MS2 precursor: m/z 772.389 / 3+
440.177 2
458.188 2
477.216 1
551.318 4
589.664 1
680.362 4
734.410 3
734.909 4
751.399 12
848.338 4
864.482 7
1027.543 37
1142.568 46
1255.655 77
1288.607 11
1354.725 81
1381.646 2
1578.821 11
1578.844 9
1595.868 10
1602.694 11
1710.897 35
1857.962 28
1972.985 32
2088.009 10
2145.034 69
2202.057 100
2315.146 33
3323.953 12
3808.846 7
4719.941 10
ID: LGGDDFDQIVIDYLAEEFKK (prob. 99%)
Mods: none | Monoisotopic mass: 2314.1369 Da | Bond coverage: 16 of 19 | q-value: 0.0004 | Protein: Chaperone protein DnaK (dnaK, Q182E8) | Organism: Clostridioides difficile | Order taken from the database: E17-K20
Assigned peaks:
440.177 2 b5-18
458.188 2 b5
477.216 1 n/a
551.318 4 y4
589.664 1 n/a
680.362 4 y5
734.410 3 y12^2
734.909 4 y12^2+i
751.399 12 y6
848.338 4 b8
864.482 7 y7
1027.543 37 y8
1142.568 46 y9
1255.655 77 y10
1288.607 11 b12
1354.725 81 y11
1381.646 2 n/a
1578.821 11 n/a
1578.844 9 y13-17
1595.868 10 y13
1602.694 11 n/a
1710.897 35 y14
1857.962 28 y15
1972.985 32 y16
2088.009 10 y17
2145.034 69 y18
2202.057 100 y19
2315.146 33 precursor
3323.953 12 n/a
3808.846 7 n/a
4719.941 10 n/a

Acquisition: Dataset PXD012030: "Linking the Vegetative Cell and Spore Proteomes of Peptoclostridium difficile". The sample was taken from Clostridioides difficile 630. Conditions of this sample: strain: 630; method: 15N metabolic labelling; ZIC-HILIC fractionation; nanoLC FT-ICR MS/MS. For digestion, trypsin was used.